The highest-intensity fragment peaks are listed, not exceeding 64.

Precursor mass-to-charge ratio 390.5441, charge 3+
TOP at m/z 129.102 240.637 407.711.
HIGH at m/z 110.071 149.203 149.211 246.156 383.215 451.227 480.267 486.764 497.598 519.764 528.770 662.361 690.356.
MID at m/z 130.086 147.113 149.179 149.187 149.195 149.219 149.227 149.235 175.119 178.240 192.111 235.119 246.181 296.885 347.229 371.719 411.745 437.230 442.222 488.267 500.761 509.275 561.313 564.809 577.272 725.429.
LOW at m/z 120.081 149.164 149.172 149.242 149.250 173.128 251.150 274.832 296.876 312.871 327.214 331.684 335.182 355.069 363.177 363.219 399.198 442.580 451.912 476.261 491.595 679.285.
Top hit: IGRFSEPHAR, 0.99
PTMs: none
Share of listed intensity explained: 35%
Measured neutral mass: 1168.610 Da
Labelled peaks: 110.071 (immonium H); 120.081 (immonium F); 175.119 (y1); 192.111 (y3^2+); 240.637 (y4^2+); 246.156 (y2); 327.214 (b3); 383.215 (y3); 480.267 (y4); 519.764 (y9-H2O^2+); 528.770 (y9^2+); 561.313 (b5); 662.361 (a6); 690.356 (b6)

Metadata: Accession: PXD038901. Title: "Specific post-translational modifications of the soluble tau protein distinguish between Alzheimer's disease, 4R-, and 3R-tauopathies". The sample was sourced from Homo sapiens. Experimental condition: material: post mortem brain cortex. The peptides come from proteins digested with trypsin. Mass spectrometer: Orbitrap Fusion Lumos. Fragmentation method: HCD.